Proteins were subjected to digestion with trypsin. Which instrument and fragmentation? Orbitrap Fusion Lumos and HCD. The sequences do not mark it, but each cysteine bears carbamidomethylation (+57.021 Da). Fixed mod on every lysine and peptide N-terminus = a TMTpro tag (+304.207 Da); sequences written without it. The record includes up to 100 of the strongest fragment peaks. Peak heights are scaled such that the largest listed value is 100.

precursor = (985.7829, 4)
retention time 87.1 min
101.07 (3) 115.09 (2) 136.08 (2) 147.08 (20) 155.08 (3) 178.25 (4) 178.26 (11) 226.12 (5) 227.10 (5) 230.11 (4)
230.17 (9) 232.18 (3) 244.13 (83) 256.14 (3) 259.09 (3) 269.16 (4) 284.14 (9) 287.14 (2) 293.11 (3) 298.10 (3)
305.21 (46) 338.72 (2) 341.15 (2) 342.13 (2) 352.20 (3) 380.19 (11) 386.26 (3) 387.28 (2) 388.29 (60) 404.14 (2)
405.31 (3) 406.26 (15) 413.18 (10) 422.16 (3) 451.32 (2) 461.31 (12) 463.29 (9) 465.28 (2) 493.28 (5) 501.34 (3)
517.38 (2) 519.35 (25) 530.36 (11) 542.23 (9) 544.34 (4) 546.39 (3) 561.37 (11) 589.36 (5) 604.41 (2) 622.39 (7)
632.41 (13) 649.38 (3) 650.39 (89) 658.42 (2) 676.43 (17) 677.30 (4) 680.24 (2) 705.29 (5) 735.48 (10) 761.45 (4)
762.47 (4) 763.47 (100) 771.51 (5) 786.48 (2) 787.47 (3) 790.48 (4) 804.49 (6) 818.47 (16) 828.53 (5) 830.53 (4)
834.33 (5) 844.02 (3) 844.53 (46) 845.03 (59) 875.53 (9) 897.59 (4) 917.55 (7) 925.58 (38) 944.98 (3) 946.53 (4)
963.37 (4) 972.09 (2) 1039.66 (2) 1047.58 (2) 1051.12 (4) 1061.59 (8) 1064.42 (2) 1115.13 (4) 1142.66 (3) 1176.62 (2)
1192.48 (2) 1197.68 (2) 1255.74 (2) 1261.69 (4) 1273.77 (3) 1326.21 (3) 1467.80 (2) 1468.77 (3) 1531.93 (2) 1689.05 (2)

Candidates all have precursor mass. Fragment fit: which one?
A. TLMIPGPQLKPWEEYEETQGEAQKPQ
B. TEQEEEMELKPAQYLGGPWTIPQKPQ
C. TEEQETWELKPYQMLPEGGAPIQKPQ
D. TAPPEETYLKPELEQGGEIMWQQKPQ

Candidate A. The number of matched b and y ions is 17 for A, 6 for B, 6 for C and 6 for D.

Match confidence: firm
Peak assignments: 147.08 y1 | 244.13 y2 | 676.43 y3 | 338.72 y3++ | 804.49 y4 | 875.53 y5 | 1061.59 y7 | 406.26 b1 | 519.35 b2 | 650.39 b3 | 763.47 b4 | 917.55 b6 | 1142.66 b8 | 1255.74 b9 | 844.53 b10++ | 1115.13 b14++ | 1468.77 b20++ | 226.12 y2-H2O | 227.10 y2-NH3 | 658.42 y3-H2O | 786.48 y4-H2O | 787.47 y4-NH3 | 501.34 b2-H2O | 622.39 a3 | 735.48 a4 | 155.08 internal PG | 230.11 internal TQ | 256.14 internal PW-CO | 259.09 internal EE | 284.14 internal PW | 287.14 internal TQG | 293.11 internal EY | 380.19 internal PGPQ | 404.14 internal EEY-H2O | 413.18 internal PWE | 422.16 internal EEY | 493.28 internal PGPQL | 530.36 internal KP | 542.23 internal PWEE | 546.39 internal LK | 561.37 internal QK | 632.41 internal AQK | 705.29 internal PWEEY | 761.45 internal EAQK | 834.33 internal PWEEYE | 925.58 internal PGPQLK | 101.07 immonium Q | 136.08 immonium Y | 305.21 tag ion | 845.03 b10++ 13C